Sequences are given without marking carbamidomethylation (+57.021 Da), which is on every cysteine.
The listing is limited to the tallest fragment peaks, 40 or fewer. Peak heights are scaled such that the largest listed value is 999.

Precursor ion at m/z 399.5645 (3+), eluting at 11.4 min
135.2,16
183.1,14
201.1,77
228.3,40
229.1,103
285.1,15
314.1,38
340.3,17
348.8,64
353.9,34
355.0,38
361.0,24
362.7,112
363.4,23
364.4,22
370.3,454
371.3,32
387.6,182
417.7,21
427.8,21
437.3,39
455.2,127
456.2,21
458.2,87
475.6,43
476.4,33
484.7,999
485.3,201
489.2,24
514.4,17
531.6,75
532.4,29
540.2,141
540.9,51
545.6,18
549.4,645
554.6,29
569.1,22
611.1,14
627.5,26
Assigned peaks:
355.0 y6++
362.7 b6++
484.7 y8++
489.2 b4+
Assignment: KTMQPHLLTK, 0.40 or something unlisted, 0.60
Observed mass: 1195.672 Da

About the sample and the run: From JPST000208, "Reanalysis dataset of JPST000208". This sample is of Homo sapiens origin. Conditions of this sample: material: cultured cells; health: colorectal cancer; mixed cell lines: SW480 (non-metastatic) and SW620 (metastatic). The digesting enzyme was trypsin. Spectra from LTQ Orbitrap Velos. Fragment masses are of low resolution, good to about 0.5 m/z.